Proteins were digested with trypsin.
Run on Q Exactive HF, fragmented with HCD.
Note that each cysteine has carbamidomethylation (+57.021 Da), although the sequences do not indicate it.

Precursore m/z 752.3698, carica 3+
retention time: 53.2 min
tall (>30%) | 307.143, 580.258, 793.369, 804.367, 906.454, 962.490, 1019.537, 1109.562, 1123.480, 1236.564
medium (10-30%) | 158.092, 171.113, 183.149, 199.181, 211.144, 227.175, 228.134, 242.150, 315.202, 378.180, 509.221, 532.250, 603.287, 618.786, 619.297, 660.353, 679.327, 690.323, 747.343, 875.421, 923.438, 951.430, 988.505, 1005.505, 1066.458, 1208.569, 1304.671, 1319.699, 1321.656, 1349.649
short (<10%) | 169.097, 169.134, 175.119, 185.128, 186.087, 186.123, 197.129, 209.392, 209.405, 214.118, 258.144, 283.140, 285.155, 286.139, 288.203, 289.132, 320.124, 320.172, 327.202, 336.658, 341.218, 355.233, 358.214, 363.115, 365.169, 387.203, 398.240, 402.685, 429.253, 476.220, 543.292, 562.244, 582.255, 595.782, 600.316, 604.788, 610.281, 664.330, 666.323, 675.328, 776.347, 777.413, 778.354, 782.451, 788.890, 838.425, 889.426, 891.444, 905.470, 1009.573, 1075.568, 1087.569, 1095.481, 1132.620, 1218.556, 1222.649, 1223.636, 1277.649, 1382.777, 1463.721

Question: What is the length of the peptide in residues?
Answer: 21 residues long.

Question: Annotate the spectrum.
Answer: internal-GL at 171.113; internal-NV-CO at 186.123; internal-LI-CO at 199.181; internal-NV at 214.118; internal-LI at 227.175; internal-LN at 228.134; internal-NVA at 285.155; internal-N[Deamidated]GL at 286.139; y2-H2O at 289.132; y2 at 307.143; internal-GFN[Deamidated] at 320.124; b2 at 320.172; internal-LNV at 327.202; b6-H2O++ at 336.658; internal-ILN at 341.218; internal-MAC at 363.115; b7-H2O++ at 365.169; y3 at 378.180; internal-LNVA at 398.240; b8++ at 402.685; b9++ at 476.220; y4 at 509.221; b4 at 532.250; b11++ at 562.244; y5 at 580.258; b5 at 603.287; b12++ at 618.786; b13-H2O++ at 666.323; b13++ at 675.328; y6 at 679.327; b6 at 690.323; b7 at 747.343; y7-NH3 at 776.347; b15++ at 788.890; y7 at 793.369; b8 at 804.367; b16++ at 838.425; y8-NH3 at 889.426; y8 at 906.454; a9 at 923.438; b9 at 951.430; y9 at 1019.537; b10 at 1066.458; a11 at 1095.481; b11 at 1123.480; y10 at 1132.620; a12 at 1208.569; b12-H2O at 1218.556; b12 at 1236.564; y12 at 1304.671; a13 at 1321.656; b13 at 1349.649

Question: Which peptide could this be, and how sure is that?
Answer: RYPDASGGFN[Deamidated]GLILNVAMACK
ID confidence: 99%
Also possible: none

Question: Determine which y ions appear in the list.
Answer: y2, y3, y4, y5, y6, y7, y8, y9, y10 and y12.

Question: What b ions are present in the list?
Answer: b2, b4, b5, b6, b7, b8, b9, b10, b11, b12, b13, b15 and b16.

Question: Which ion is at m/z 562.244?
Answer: The annotation at m/z 562.244 is b11++, which stands for the first 11 residues (RYPDASGGFNG), charge 2+.

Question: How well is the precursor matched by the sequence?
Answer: A theoretical m/z of 752.3698 puts the error at 0.0 ppm.